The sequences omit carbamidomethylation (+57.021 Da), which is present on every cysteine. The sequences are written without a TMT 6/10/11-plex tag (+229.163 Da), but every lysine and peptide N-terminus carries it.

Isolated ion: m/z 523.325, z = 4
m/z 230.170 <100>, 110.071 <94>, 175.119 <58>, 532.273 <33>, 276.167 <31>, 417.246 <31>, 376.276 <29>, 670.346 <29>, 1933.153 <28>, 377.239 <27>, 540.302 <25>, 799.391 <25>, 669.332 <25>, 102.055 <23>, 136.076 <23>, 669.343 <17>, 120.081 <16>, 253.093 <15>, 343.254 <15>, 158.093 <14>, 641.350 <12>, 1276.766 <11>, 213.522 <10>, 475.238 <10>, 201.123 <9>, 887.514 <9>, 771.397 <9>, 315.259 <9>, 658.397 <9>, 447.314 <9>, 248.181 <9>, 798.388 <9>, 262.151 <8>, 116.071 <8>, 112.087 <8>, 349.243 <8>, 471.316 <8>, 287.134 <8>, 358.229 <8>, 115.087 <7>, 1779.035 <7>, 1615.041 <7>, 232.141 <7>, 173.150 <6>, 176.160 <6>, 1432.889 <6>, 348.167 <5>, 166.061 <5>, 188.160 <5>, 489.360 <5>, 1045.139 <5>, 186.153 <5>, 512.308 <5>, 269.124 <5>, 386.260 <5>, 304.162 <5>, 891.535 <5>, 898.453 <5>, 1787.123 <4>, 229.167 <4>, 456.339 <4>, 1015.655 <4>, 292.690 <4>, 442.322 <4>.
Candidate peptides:
#1 LLSDKLKEAETR: very high, 99%
Share of listed intensity explained: 30%
Bonds covered: 7 of 11
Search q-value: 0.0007
Organism: Homo sapiens
Residues the ladder does not order: S3-D4, L6-E8, A9-E10
Ion assignments: 102.06 (imm(E)), 112.09 (imm(R-17)), 158.09 (y1-17), 175.12 (y1), 230.17 (intact tag), 276.17 (y2), 315.26 (a1), 343.25 (b1), 456.34 (b2), 658.40 (b4), 1015.66 (b5), 1432.89 (y8), 1615.04 (b8)

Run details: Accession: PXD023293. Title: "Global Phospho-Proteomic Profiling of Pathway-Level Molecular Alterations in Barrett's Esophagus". The sample originates from Homo sapiens. Sample details: material: esophageal biopsy; multiplexed: Barrett's esophagus, paired adjacent normal and non-Barrett's control biopsies. Protein cleavage by trypsin. Mass spectrometer: Q Exactive HF-X. Fragment m/z values are singly charged equivalents where a charge could be assigned, and as recorded otherwise.